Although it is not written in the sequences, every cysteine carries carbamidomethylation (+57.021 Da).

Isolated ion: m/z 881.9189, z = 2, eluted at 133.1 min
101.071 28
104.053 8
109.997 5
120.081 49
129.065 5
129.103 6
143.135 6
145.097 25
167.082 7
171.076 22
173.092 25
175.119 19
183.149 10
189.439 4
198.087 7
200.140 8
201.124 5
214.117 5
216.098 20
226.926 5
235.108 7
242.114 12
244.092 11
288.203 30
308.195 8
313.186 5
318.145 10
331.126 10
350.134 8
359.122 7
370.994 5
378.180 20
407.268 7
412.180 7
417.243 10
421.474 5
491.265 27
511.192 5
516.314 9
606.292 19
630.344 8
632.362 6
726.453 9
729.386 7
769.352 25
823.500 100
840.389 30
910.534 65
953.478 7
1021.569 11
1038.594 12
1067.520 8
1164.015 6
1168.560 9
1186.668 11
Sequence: MSQ[Deamidated]DDFQSPPIVELR, highly likely
Modifications: deamidation on Q3
Chemical formula: C76H119N19O27S
Theoretical neutral mass: 1761.8244 Da
Matched intensity: 49%
Bonds covered: 8 of 14
Protein match: Engulfment and cell motility protein 2 (ELMO2, Q96JJ3)
Location: 516-530
Stretches of unproven order: M1-F6, P10-I11
Annotation: 823.50 (y7); 910.53 (y8); 120.08 (Imm-F); 288.20 (y2); 101.07 (Imm-Q); 216.10 (int(QS)); 175.12 (y1); 1038.59 (y9); 1021.57 (y9-NH3); 417.24 (y3); 516.31 (y4); 726.45 (y6); 308.20 (int(PPI)); 104.05 (Imm-M); 198.09 (int(QS-H2O)); 407.27 (int(PPIV))
Probable co-eluting peptide: TASTSFTNIAYDLCAK (2+), giving 173.09 (b2); 378.18 (y3); 491.27 (y4); 606.29 (y5); 769.35 (y6); 840.39 (y7); 953.48 (y8); 1067.52 (y9); 1168.56 (y10)

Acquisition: Origin (species): Homo sapiens. Proteolysis was carried out with trypsin. Fragmentation was carried out by HCD.